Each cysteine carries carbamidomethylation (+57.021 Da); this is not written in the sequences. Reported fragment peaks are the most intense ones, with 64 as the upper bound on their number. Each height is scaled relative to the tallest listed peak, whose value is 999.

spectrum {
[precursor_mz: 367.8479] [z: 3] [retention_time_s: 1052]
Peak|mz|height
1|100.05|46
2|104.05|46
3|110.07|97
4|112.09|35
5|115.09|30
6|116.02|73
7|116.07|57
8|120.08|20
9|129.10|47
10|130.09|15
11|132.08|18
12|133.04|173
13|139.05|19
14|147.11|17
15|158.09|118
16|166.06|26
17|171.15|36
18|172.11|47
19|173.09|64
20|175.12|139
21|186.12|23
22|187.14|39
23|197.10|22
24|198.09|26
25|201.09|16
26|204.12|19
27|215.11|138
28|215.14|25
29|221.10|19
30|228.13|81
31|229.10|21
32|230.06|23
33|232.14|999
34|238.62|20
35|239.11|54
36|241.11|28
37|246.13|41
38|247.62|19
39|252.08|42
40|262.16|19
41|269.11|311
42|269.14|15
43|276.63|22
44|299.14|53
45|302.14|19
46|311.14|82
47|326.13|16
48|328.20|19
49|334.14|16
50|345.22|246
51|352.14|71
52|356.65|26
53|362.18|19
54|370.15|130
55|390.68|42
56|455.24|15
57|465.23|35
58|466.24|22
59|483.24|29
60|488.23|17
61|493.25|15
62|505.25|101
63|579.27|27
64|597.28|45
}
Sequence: MHTLNCLGR, probability 0.99
Modifications: only the fixed ones | Intensity explained: 72% | From protein: Complement component C7 (CO7, B5X0R1) | Residues: 746-754 | Measured neutral mass: 1100.522 Da
Assignments:
- y2, 232.14
- b2, 269.11
- y3, 345.22
- Imm-C(cam), 133.04
- y1, 175.12
- y2-NH3, 215.11
- b3, 370.15
- y1-NH3, 158.09
- y4, 505.25
- Imm-H, 110.07
- b3-H2O, 352.14
- internal HT, 239.11
- b5^2, 299.14
- Imm-M, 104.05
- b5, 597.28
- internal TL-CO, 187.14
- Imm-R-NH3, 112.09
- b4-H2O, 465.23
- b4, 483.24
- a2, 241.11
- b5-H2O, 579.27
- internal TL, 215.14
- internal HTLN, 466.24
- internal HT-H2O, 221.10
- y3-NH3, 328.20
- y4-NH3, 488.23
- a4, 455.24

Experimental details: The sample was taken from Salmo salar. Experimental condition: material: blood serum. The proteins underwent trypsin digestion. Fragment spectra were generated by HCD and measured on Q Exactive.